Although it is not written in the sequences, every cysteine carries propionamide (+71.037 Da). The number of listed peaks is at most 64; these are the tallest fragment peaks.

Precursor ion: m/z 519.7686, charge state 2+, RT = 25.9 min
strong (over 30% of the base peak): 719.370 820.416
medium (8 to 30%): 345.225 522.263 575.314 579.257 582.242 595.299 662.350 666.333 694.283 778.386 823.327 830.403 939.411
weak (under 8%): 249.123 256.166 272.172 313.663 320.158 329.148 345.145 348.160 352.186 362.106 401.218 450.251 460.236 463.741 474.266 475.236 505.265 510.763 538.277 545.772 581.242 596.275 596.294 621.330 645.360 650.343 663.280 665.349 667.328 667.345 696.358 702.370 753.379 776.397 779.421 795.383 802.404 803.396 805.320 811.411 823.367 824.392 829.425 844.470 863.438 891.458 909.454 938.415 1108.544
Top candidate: AFTGSTEIGR (very high)
Modified residues: none | Chemical formula: C44H71N13O16 | Theoretical neutral mass: 1037.5142 Da | Share of listed intensity explained: 43% | Bond coverage: 6 of 9 | Organism: Homo sapiens | Cleavage: one end was not made by the enzyme | Residues whose order the peaks leave open: A1-F2, I8-R10
Fragment ions: 249.12: int FT | 320.16: b3 | 345.23: y3 | 474.27: y4 | 475.24: y9-H2O^2 | 510.76: p-H2O^2 | 575.31: y5 | 662.35: y6 | 719.37: y7 | 802.40: y8-H2O | 803.40: y8-NH3 | 820.42: y8

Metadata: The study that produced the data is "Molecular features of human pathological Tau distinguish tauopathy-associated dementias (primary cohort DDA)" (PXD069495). Derived from Homo sapiens. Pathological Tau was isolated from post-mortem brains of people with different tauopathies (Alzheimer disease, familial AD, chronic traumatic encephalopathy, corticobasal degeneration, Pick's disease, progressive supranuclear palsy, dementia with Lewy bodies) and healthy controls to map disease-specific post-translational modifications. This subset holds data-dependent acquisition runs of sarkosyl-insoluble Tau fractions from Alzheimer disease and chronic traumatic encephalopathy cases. Sample details: material: cerebral cortex; clinical group: Alzheimer disease; extract: sarkosyl-insoluble fraction. Enzyme used for proteolysis: trypsin. Run on timsTOF Pro.